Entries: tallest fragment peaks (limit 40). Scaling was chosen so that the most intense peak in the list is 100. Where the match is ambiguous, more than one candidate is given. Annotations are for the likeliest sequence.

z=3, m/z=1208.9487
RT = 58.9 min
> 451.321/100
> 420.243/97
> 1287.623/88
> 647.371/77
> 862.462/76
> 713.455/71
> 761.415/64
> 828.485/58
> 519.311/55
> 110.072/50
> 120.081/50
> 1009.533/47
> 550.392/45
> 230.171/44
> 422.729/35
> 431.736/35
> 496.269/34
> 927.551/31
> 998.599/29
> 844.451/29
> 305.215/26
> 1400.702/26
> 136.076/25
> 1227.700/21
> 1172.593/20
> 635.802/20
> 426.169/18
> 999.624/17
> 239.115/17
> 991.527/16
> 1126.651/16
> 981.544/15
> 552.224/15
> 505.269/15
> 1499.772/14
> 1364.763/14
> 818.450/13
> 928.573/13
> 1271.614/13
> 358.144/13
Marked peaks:
110.07 → H immonium
120.08 → F immonium
136.08 → Y immonium
239.12 → HT internal
305.22 → tag ion
358.14 → PME internal
420.24 → b1
426.17 → FYD internal
451.32 → y1
519.31 → b2
550.39 → y2
647.37 → b3
713.46 → y3
761.42 → b4
828.49 → y4
844.45 → b5-H2O
862.46 → b5
927.55 → y5
991.53 → b6-H2O
1009.53 → b6
1126.65 → y7
1172.59 → b7
1227.70 → y8
1287.62 → b8
1364.76 → y9
1400.70 → b9
1499.77 → b10
Best match: [TMTpro]-DVQNTFYDIVAEFGPMEHTQAVDYVK[TMTpro]
Estimated probability: 0.99
Precursor mass error: +3.8 ppm
Share of listed intensity explained: 80%
Cleavages seen: 18 of 25
Measured neutral mass: 3623.824 Da
Residues whose order the peaks leave open: A11-E17, Q20-A21

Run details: Species sampled: Mus musculus. The digest was prepared with trypsin. Instrument of acquisition: Orbitrap Fusion Lumos.